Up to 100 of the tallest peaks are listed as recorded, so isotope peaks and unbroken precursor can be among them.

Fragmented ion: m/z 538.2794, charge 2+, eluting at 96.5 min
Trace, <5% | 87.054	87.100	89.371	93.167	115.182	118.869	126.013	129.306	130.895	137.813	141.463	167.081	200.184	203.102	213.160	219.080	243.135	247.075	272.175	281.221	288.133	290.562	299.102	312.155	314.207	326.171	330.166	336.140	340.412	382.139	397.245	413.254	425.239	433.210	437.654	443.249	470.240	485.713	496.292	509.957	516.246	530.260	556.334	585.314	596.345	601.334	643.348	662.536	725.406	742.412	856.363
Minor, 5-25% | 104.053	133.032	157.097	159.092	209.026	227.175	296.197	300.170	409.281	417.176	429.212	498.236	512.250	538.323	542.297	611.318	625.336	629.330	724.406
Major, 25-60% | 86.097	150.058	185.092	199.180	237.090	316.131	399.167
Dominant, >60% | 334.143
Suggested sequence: ILWETVPSM (prob. 99%)
Modified residues: none; Precursor mass error: +2.1 ppm; Taxon: Homo sapiens; Order not shown by the fragments: none
Peak labels: y3 at 334.143, int. PS at 185.092, y1 at 150.058, imm. L/I at 86.097, a2 at 199.180, y3-H2O at 316.131, int. WET-H2O at 399.167, y2 at 237.090, imm. W at 159.092, b5-H2O at 625.336, b2 at 227.175, b6-H2O at 724.406, int. PS-CO at 157.097, int. LW at 300.170, imm. M at 104.053, int. WET at 417.176, int. LWE at 429.212, b4 at 542.297, int. ETV-H2O at 312.155, int. PS-H2O at 167.081, b6-H2O isotope at 725.406, b6 at 742.412, b5 at 643.348, b3 at 413.254, y5-H2O at 516.246, y4 at 433.210, int. LWET at 530.260, int. LW-CO at 272.175, int. ETV at 330.166, a2 isotope at 200.184, y2-H2O at 219.080, imm. L/I isotope at 87.100

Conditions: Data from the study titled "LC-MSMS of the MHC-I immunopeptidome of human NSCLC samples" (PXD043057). Species: Homo sapiens. Recorded for this sample: material: lung tumor tissue; clinical group: non-small cell lung carcinoma; extract: MHC class I immunoprecipitation (W6/32), eluted peptides. Enzyme: none (no digestion step). Recorded on orbitrap.